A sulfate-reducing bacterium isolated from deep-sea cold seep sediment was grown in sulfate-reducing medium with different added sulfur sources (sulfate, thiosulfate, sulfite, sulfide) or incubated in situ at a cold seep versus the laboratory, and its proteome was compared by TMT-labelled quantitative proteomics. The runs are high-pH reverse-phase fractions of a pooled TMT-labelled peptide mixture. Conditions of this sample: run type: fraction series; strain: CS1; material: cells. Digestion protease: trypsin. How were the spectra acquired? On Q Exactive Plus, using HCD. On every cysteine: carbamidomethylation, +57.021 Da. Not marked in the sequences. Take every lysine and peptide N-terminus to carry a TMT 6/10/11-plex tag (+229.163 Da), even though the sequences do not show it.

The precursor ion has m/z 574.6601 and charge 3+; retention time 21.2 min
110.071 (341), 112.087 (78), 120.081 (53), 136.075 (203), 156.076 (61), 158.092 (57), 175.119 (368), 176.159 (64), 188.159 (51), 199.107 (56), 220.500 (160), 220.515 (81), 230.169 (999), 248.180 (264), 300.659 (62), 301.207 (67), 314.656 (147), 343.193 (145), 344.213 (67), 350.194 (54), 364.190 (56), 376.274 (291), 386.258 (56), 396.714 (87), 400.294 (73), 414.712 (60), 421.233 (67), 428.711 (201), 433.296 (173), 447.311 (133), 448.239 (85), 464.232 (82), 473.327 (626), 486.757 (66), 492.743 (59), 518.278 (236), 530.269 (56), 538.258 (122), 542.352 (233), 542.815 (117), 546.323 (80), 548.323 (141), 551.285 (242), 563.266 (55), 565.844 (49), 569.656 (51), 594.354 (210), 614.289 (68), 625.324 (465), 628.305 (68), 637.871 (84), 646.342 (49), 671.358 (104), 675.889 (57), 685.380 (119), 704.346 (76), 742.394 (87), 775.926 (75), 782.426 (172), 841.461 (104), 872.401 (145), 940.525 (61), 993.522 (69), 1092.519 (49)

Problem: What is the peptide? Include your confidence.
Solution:
1. W(+31.99)DKDVDPK (0.90)

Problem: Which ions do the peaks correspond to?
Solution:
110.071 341 ?
112.087 78 ?
120.081 53 ?
136.075 203 ?
156.076 61 ?
158.092 57 ?
175.119 368 ?
176.159 64 ?
188.159 51 ?
199.107 56 ?
220.500 160 ?
220.515 81 ?
230.169 999 cleaved tag
248.180 264 ?
300.659 62 ?
301.207 67 ?
314.656 147 ?
343.193 145 ?
344.213 67 y4++
350.194 54 ?
364.190 56 ?
376.274 291 y1
386.258 56 ?
396.714 87 ?
400.294 73 ?
414.712 60 ?
421.233 67 ?
428.711 201 ?
433.296 173 ?
447.311 133 ?
448.239 85 b1
464.232 82 ?
473.327 626 y2
486.757 66 ?
492.743 59 ?
518.278 236 b4++
530.269 56 ?
538.258 122 ?
542.352 233 ?
542.815 117 ?
546.323 80 ?
548.323 141 ?
551.285 242 ?
563.266 55 b2
565.844 49 ?
569.656 51 ?
594.354 210 ?
614.289 68 ?
625.324 465 b6++
628.305 68 ?
637.871 84 y7++
646.342 49 ?
671.358 104 ?
675.889 57 ?
685.380 119 ?
704.346 76 ?
742.394 87 ?
775.926 75 ?
782.426 172 ?
841.461 104 ?
872.401 145 ?
940.525 61 ?
993.522 69 ?
1092.519 49 ?

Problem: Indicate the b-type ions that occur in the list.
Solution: b1, b2, b4 and b6.

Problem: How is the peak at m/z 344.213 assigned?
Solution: m/z: 344.213 | Ion: y4++ | Description: the last 4 residues (VDPK), charge 2+